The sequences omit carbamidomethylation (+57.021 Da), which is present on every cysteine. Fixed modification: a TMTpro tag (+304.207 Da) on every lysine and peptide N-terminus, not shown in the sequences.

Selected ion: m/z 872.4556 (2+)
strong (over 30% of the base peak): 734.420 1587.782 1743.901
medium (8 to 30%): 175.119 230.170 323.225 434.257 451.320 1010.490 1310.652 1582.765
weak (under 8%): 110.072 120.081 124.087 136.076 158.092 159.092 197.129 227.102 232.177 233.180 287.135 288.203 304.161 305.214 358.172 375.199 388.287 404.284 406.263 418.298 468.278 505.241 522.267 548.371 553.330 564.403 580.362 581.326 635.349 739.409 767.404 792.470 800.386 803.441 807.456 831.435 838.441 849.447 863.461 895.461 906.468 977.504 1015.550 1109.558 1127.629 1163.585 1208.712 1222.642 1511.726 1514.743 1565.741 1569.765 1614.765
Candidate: EFWAGDVIFAER
Match confidence: high
Modifications: only the fixed ones; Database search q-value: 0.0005; Residues whose order the peaks leave open: none
Matched peaks: {"y1": 175.119, "y2": 304.161, "y3": 375.199, "y4": 522.267, "y5": 635.349, "y6": 734.420, "y7": 849.447, "y8": 906.468, "y9": 977.504, "y10": 1163.585, "y11": 1310.652, "b1": 434.257, "b2": 581.326, "b3": 767.404, "b4": 838.441, "b5": 895.461, "b6": 1010.490, "b7": 1109.558, "b8": 1222.642, "y1-NH3": 158.092, "y2-NH3": 287.135, "y3-NH3": 358.172, "y4-NH3": 505.241, "y7-H2O": 831.435, "a1": 406.263, "a2": 553.330, "a3": 739.409, "precursor": 1743.901, "imm(F)": 120.081, "imm(W)": 159.092, "tag ion": 305.214}

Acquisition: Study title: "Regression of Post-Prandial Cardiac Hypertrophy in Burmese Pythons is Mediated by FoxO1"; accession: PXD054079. Sample source (organism): Python bivittatus. Sample conditions: material: heart ventricle tissue; mixed: pooled feeding timepoints (TMT multiplex). Protease: trypsin. Mass spectrometer: Q Exactive HF-X. Processing: isotope clusters collapsed and converted to charge 1; other peaks left as measured.